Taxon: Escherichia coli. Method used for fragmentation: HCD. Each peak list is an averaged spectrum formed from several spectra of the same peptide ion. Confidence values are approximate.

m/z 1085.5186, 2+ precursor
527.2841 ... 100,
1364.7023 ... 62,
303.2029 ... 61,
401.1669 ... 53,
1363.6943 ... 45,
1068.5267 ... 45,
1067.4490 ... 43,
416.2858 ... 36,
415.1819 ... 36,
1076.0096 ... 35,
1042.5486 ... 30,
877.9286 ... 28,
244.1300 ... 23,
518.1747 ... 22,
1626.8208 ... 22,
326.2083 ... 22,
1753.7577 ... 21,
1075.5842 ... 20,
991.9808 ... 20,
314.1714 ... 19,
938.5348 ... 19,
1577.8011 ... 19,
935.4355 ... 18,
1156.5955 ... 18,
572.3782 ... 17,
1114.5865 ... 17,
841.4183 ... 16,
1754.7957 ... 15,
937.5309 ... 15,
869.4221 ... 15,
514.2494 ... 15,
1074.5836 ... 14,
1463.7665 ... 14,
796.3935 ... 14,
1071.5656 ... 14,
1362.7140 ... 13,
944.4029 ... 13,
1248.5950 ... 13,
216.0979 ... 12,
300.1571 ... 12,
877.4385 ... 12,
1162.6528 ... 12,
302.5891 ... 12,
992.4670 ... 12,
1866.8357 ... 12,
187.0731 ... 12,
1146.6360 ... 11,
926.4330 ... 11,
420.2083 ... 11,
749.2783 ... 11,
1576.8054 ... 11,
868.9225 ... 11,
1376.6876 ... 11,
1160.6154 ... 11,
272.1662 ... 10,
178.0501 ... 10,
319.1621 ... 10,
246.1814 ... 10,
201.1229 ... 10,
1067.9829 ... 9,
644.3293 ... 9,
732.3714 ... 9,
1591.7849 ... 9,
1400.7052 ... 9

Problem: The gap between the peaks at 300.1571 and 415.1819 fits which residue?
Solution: Gap 115.0248: aspartate (D), residue mass 115.0269.

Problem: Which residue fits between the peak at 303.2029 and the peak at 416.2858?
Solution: The gap comes to 113.0829. The residue that fits is leucine or isoleucine (L/I), residue mass 113.0841.

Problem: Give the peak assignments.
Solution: 187.0731 (b2), 246.1814 (y2), 272.1662 (a3), 300.1571 (b3), 303.2029 (y3), 415.1819 (b4), 416.2858 (y4), 572.3782 (y6), 869.4221 (y16-H2O++), 937.5309 (y9), 992.4670 (y18++), 1074.5836 (y10), 1576.8054 (y15), 1577.8011 (y15 M+1), 1754.7957 (b16)

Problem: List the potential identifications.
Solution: ADIDY[Oxidation]NTSEAHTTYGVIGVK - near certain

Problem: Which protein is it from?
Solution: Small ribosomal subunit protein uS3 (rpsC, P0A7V3), residues 180 to 199.

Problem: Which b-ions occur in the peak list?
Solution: b2, b3, b4 and b16.

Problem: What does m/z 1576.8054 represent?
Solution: Peak at m/z 1576.8054, assigned y15: the last 15 residues (NTSEAHTTYGVIGVK), charge 1+.